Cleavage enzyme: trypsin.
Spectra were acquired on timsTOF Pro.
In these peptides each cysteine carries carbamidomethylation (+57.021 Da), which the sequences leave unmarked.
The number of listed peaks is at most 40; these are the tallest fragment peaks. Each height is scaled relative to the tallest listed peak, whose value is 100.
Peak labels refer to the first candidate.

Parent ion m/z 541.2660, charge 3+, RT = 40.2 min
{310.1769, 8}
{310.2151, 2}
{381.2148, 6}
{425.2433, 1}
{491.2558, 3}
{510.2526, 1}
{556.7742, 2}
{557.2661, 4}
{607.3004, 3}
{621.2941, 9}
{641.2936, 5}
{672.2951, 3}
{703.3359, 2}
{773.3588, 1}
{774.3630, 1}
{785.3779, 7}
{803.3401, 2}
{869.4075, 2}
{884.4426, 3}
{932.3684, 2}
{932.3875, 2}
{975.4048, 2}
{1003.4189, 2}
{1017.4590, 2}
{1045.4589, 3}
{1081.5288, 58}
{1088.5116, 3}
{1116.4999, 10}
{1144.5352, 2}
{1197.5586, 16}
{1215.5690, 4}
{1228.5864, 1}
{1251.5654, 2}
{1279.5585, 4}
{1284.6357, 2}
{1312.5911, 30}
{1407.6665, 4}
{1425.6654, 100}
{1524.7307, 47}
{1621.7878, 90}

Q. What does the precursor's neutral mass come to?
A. Applying (m/z − 1.00728) × 3 yields 1620.776 Da.

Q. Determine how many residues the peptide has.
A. It contains 14 residues.

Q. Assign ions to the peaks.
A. {"310.1769": "y2", "310.2151": "b3", "381.2148": "y3", "425.2433": "b4", "491.2558": "b9²⁺", "510.2526": "y4", "556.7742": "b10²⁺", "621.2941": "b11²⁺", "641.2936": "y5", "869.4075": "y7", "1197.5586": "y10", "1312.5911": "y11", "1407.6665": "y12-H2O", "1425.6654": "y12", "1524.7307": "y13", "1621.7878": "parent"}

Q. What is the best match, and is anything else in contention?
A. PVLDDGRLDMEAYK
Probability correct: 0.99